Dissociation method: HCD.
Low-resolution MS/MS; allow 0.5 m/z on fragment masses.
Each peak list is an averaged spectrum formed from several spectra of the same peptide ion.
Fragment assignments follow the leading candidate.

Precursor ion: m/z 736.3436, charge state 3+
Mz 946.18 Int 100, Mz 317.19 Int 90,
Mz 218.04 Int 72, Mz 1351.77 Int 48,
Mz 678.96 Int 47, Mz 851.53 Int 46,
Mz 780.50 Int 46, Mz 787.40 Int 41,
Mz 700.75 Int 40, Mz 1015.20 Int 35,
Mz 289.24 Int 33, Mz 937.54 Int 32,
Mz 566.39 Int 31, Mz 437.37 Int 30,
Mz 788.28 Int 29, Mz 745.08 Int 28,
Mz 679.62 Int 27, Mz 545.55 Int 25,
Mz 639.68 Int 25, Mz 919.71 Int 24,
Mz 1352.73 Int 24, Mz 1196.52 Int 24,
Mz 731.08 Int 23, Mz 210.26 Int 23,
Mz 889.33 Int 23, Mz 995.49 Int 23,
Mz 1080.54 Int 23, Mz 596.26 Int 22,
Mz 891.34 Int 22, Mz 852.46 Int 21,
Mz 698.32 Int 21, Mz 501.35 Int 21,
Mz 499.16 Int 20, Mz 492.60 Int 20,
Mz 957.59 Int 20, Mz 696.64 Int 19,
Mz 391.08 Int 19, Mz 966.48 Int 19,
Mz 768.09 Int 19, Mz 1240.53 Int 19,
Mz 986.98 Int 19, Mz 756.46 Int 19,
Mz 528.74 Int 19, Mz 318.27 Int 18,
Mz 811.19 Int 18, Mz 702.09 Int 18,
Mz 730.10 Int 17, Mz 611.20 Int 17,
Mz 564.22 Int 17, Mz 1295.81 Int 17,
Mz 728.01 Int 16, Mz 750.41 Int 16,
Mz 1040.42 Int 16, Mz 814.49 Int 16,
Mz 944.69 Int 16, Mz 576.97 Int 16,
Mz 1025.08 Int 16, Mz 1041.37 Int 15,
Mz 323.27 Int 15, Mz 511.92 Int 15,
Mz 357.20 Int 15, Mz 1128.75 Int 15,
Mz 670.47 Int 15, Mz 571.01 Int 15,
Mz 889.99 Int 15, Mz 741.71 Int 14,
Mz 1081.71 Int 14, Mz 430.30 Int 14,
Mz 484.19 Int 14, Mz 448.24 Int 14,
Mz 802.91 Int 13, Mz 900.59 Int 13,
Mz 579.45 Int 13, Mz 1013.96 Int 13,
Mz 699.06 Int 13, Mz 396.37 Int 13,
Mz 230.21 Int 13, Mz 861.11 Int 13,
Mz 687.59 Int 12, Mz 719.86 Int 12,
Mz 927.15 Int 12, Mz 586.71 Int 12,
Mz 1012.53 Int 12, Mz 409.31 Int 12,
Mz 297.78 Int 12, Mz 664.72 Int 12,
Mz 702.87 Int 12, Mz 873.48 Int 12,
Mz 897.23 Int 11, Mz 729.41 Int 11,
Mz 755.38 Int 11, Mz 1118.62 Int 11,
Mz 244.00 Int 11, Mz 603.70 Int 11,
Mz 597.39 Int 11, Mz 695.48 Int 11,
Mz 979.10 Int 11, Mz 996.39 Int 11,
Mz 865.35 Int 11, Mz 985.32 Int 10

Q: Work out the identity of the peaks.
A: 323.27 y3 +L(+6.02)GK, 437.37 y4 +N, 566.39 y5 +E, 780.50 y7 +TL, 851.53 y8 +A, 966.48 y9 +D, 1080.54 y10 +N, 1351.77 y13 +GVD, 745.08 y14++ +H, 946.18 y17++ +LC(+57.02)E, 995.49 y18++ +V, 218.04 b2 +C(+57.02)G, 317.19 b3 +V, 430.30 b4 +L, 1012.53 b9, 564.22 b10++ +D, 678.96 b12++ +ND, 1015.20 y19-H2O++, 289.24 a3, 852.46 y8 isotope, 1081.71 y10 isotope, 1352.73 y13 isotope

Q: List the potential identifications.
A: C(+57.02)GVLC(+57.02)EHGVDNDATLENL(+6.02)GK, 0.99

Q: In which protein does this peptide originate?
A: Delta-aminolevulinic acid dehydratase (hemB, P0ACB2), residues 130 to 149.